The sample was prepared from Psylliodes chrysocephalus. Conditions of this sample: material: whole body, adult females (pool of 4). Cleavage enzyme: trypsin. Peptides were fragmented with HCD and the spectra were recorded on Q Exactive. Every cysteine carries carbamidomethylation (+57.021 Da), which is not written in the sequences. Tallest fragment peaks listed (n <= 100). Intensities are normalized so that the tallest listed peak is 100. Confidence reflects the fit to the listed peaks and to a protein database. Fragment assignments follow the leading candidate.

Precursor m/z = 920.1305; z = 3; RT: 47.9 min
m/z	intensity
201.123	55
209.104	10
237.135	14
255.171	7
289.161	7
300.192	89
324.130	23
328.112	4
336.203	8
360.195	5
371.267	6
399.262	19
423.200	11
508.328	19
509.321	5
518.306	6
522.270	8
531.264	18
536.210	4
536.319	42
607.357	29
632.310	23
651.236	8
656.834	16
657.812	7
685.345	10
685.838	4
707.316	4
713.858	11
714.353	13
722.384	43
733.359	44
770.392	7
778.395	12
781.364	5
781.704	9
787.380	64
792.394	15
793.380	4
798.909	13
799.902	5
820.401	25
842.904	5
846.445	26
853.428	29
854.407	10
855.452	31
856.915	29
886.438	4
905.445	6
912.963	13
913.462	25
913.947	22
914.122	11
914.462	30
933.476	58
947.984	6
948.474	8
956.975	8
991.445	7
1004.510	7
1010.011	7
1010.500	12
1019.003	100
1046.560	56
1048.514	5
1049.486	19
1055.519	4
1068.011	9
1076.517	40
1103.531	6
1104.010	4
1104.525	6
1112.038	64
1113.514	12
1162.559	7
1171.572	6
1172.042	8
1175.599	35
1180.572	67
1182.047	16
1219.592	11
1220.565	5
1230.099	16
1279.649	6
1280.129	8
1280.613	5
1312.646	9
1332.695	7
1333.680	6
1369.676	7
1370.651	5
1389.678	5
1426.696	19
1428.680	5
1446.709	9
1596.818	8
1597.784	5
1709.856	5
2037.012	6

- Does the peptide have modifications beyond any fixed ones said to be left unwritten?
  No, none to report.

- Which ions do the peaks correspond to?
  201.123 b2; 209.104 internal HA; 237.135 internal VH; 289.161 y3; 300.192 b3; 324.130 internal HAD; 328.112 internal DPD; 336.203 internal VVH; 360.195 y4; 371.267 a4; 399.262 b4; 423.200 internal VHAD; 508.328 a5; 518.306 b5-H2O; 531.264 y6; 536.319 b5; 607.357 b6; 632.310 y7; 656.834 y13^2+; 685.345 y14^2+; 713.858 y15^2+; 722.384 b7; 733.359 y8; 770.392 y16^2+; 792.394 b16^2+; 798.909 y17^2+; 820.401 y25^3+; 846.445 y9; 853.428 y26^3+; 855.452 y18^2+; 856.915 b17^2+; 912.963 y19^2+; 913.462 b18^2+; 914.122 p-H2O^3+; 914.462 p-NH3^3+; 933.476 y10; 956.975 b19^2+; 1004.510 b20-H2O^2+; 1010.011 y21-H2O^2+; 1010.500 y21-NH3^2+; 1019.003 y21^2+; 1046.560 y11; 1049.486 b10; 1068.011 y22-NH3^2+; 1076.517 y22^2+; 1103.531 y23-NH3^2+; 1112.038 y23^2+; 1162.559 b11; 1171.572 y24-H2O^2+; 1172.042 y24-NH3^2+; 1175.599 y12; 1180.572 y24^2+; 1219.592 b12; 1230.099 y25^2+; 1279.649 y26^2+; 1312.646 y13; 1332.695 b13; 1369.676 y14; 1426.696 y15; 1446.709 b15; 1596.818 y17; 2037.012 y21

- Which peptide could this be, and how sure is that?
  * TVVVHADPDDLGLGGHELSLTTGNAGGR - 0.99